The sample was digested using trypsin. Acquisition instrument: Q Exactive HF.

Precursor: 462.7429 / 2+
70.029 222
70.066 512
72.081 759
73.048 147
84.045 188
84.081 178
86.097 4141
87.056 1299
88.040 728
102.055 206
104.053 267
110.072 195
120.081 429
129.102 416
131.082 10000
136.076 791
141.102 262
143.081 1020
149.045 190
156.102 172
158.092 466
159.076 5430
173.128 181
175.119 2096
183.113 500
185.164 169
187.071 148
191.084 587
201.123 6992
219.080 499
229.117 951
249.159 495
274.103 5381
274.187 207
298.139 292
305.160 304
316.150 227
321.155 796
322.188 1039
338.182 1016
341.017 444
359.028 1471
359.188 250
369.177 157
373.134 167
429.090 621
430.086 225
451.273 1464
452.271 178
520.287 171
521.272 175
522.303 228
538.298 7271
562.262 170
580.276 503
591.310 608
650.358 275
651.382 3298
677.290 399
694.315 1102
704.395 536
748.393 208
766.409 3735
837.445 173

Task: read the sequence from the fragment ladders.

A precursor at m/z 462.7429 with charge 2+ means a neutral mass of 923.471 Da.

y ions read from the C-terminal end; the starting point is water plus a proton (19.018):
y1 175.119: +156.101 = R
y2 338.182: +163.063 = Y
y4 538.298: +200.116 = possibly L/I + S, or T + V (order not shown)
y5 651.382: +113.084 = L/I
y6 766.409: +115.027 = D
y7 837.445: +71.036 = A
What remains between the final y ion and the whole peptide (MH+)? 87.03 = S

b series from the N-terminal end, starting value H+ (1.007):
b2 159.076: +158.069 = possibly A + S, or G + T (order not shown)
b3 274.103: +115.027 = D

Partial sequence: SADL(200.116 Da)YR. Each L may be isoleucine.

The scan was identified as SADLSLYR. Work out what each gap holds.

Gap 200.116 -> SL (200.116)
Whole peptide: calculated 923.471 Da, measured 923.471.

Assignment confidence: firm, 99%
Peak assignments: 86.097: immonium L/I, 88.040: immonium D, 131.082: a(2), 136.076: immonium Y, 158.092: y(1)-NH3, 159.076: b(2), 173.128: int(LS-CO), 175.119: y(1), 183.113: int(LS-H2O), 187.071: int(AD), 201.123: int(LS), 229.117: int(DL), 274.103: b(3), 298.139: int(DLS-H2O), 316.150: int(DLS), 321.155: y(2)-NH3, 338.182: y(2), 369.177: b(4)-H2O, 520.287: y(4)-H2O, 521.272: y(4)-NH3, 538.298: y(4), 651.382: y(5), 748.393: y(6)-H2O, 766.409: y(6), 837.445: y(7)